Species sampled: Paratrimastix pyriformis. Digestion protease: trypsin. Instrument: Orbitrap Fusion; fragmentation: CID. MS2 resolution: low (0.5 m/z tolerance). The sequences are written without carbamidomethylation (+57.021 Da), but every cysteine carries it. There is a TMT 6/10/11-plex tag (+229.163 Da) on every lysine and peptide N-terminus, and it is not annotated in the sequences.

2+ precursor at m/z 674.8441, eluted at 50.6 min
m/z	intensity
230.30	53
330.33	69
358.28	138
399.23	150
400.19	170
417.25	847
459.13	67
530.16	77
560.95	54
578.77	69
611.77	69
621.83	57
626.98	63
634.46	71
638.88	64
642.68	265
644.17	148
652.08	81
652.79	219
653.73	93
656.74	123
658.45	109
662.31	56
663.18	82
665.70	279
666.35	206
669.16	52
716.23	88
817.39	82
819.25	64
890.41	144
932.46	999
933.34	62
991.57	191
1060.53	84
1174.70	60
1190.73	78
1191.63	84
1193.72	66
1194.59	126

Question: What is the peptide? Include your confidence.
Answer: QTAWTDQGGR
How sure: 0.99

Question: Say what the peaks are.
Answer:
b6	932.46
y4	417.25
parent-H2O²⁺	665.70
y9	991.57
y4-NH3	400.19
y4-H2O	399.23
y8	890.41
b1	358.28
b7	1060.53
b5	817.39
b3	530.16
a1	330.33
b2	459.13
y7	819.25
b6 isotope	933.34
b9	1174.70

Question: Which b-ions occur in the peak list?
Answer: b1, b2, b3, b5, b6, b7 and b9.

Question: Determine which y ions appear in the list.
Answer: y4, y7, y8 and y9.

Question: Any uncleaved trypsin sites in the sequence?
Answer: None present.